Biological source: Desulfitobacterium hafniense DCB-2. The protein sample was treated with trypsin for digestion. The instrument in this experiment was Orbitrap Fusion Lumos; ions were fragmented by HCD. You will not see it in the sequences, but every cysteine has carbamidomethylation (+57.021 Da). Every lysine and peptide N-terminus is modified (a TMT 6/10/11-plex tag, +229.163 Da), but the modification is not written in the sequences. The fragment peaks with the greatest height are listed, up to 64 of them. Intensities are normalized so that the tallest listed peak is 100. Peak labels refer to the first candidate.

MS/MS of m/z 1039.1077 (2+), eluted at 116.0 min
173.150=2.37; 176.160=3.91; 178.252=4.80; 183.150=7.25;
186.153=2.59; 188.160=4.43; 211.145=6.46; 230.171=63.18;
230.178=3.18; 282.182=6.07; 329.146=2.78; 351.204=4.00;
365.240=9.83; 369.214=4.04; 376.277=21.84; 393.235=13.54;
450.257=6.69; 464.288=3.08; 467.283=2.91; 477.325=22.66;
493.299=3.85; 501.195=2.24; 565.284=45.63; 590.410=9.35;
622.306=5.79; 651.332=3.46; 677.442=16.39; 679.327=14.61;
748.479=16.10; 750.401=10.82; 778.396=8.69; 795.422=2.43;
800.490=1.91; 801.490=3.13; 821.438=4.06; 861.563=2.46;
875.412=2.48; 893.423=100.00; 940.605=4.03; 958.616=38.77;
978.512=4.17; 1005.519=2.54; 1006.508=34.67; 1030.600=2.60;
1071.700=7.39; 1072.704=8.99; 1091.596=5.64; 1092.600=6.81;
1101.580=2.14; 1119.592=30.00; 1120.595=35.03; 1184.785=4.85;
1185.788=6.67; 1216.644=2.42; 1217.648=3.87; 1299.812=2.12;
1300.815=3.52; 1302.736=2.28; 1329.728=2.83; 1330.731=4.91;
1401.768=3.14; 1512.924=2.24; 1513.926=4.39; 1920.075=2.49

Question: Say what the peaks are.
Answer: {"y1": 376.28, "y2": 477.33, "y3": 590.41, "y4": 677.44, "y5": 748.48, "y6": 861.56, "y7": 958.62, "y8": 1071.70, "y9": 1184.79, "y10": 1299.81, "y13": 1512.92, "b1": 393.24, "b2": 450.26, "b3": 565.28, "b4": 622.31, "b5": 679.33, "b6": 778.40, "b7": 893.42, "b8": 1006.51, "b9": 1119.59, "b10": 1216.64, "b11": 1329.73, "y7-H2O": 940.61, "b7-H2O": 875.41, "b9-H2O": 1101.58, "a1": 365.24, "a5": 651.33, "a6": 750.40, "a8": 978.51, "a9": 1091.60, "precursor-NH3²⁺": 1030.60, "int LP-CO": 183.15, "int LP": 211.15, "int PIA": 282.18, "int DGGV": 329.15, "int PIAS": 369.21, "cleaved tag": 230.17, "y8+i": 1072.70, "a9+i": 1092.60, "b9+i": 1120.60, "y9+i": 1185.79}

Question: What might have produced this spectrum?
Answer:
1) YGDGGVDILPIASLTK	0.99

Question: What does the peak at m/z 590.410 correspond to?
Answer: m/z 590.410, ion y3, the last 3 residues (LTK), charge 1+.